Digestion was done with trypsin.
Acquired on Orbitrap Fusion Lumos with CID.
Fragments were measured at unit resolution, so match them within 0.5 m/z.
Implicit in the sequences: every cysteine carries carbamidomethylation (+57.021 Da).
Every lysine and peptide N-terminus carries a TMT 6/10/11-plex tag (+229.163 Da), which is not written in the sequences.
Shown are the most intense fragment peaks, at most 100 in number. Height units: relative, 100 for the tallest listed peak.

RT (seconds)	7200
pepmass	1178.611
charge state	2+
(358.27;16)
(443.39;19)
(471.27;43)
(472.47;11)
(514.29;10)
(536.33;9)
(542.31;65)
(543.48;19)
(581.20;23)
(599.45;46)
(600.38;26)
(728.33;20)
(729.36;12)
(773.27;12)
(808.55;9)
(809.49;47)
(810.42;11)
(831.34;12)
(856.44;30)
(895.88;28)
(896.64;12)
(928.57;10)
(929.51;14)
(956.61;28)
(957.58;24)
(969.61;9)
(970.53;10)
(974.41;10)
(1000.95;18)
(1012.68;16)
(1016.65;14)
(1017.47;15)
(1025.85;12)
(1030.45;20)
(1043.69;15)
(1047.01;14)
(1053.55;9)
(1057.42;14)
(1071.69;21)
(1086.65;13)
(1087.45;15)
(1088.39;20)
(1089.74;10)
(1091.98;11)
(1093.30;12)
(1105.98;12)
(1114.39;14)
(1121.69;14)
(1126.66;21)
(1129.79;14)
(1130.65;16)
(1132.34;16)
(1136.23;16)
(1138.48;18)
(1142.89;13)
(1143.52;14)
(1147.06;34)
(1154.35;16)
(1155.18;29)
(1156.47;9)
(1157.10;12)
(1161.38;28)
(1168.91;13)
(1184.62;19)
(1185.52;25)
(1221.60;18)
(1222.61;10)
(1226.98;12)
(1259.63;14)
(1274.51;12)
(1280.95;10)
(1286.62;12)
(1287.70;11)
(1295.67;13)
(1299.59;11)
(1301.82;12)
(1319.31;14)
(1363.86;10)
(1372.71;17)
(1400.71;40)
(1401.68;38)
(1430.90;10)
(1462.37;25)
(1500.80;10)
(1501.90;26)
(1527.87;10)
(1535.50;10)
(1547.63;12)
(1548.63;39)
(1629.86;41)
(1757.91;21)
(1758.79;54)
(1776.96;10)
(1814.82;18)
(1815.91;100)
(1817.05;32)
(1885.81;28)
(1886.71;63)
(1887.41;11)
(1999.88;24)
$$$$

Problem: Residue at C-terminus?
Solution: Arginine (R)

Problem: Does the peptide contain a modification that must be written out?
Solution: No.

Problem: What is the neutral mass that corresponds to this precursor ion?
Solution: That works out to 2355.207 Da: (m/z − 1.00728) × 2.

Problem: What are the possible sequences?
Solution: QLAGPLFSENTLQFYNER (99%)

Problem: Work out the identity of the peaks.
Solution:
b1 358.27
a2 443.39
b2 471.27
a3 514.29
b3 542.31
b3 13C 543.48
y4 581.20
b4 599.45
y5 728.33
y5 13C 729.36
b6 809.49
b6 13C 810.42
y6 856.44
a7 928.57
b7 956.61
y7 969.61
b8 1043.69
y8-NH3 1053.55
y9 1184.62
b10 1286.62
b10 13C 1287.70
y11 1400.71
y11 13C 1401.68
b12 1500.80
y12 1547.63
y14 or b14-H2O 1757.91
y15 1814.82
y16 1885.81

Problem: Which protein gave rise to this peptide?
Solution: Mediator of RNA polymerase II transcription subunit 24 (MED24, O75448), residues 645 to 662.

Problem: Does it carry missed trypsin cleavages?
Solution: Zero missed sites.